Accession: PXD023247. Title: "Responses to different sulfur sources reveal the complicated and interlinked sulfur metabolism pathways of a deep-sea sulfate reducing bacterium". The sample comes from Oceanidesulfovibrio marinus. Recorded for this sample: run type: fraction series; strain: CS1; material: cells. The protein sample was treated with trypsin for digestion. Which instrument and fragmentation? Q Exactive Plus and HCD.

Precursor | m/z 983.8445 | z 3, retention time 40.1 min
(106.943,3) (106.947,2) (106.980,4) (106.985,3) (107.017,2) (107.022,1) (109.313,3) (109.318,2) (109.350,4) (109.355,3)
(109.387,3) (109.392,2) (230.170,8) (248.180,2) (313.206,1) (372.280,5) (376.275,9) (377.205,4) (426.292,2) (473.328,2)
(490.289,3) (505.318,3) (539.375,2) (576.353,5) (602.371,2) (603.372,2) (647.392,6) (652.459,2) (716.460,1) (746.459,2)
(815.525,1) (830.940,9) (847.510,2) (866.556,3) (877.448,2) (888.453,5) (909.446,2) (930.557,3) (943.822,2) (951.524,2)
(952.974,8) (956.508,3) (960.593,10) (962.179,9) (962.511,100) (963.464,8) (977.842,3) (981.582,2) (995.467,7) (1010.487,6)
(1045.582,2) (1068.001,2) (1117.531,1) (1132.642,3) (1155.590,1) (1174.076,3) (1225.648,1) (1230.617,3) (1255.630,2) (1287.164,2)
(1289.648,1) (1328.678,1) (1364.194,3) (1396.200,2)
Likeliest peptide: (tmt)-M(ox)IILVDDEDRENEGDLTVAAEK(tmt)
Conf.: very strong
Mods: a TMT 6/10/11-plex tag on the N-terminus, oxidation on M1 and a TMT 6/10/11-plex tag on K22 | Formula: C119[13C]8H211N29[15N]2O46S | Calculated mass: 2948.5054 Da | Mass error: +2.1 ppm | Matched intensity: 74% | Bond coverage: 17 of 21 | Protein: Riboflavin biosynthesis protein RibBA (ribBA, A0A6M4X8P4) | Stretches of unproven order: R10-E13, G14-D15
Annotation: y1 = 376.275 | y2 = 505.318 | y3 = 576.353 | y4 = 647.392 | y5 = 746.459 | y6 = 847.510 | y7 = 960.593 | y9 = 1132.642 | y13(2+) = 830.940 | y14(2+) = 888.453 | y15(2+) = 952.974 | y16(2+) = 1010.487 | y17(2+) = 1068.001 | y18(2+) = 1117.531 | y19(2+) = 1174.076 | y20(2+) = 1230.617 | y21(2+) = 1287.164 | b1 = 377.205 | b2 = 490.289 | b3 = 603.372 | b4 = 716.460 | b5 = 815.525 | b6 = 930.557 | b7 = 1045.582 | b9 = 1289.648 | b13(2+) = 909.446 | b15(2+) = 995.467 | b2-CH4SO = 426.292 | b3-CH4SO = 539.375 | b4-CH4SO = 652.459 | b6-CH4SO = 866.556 | b7-CH4SO = 981.582 | b9-CH4SO = 1225.648 | precursor-CH4SO(3+) = 962.511 | precursor-H2O(3+) = 977.842 | whole tag = 230.170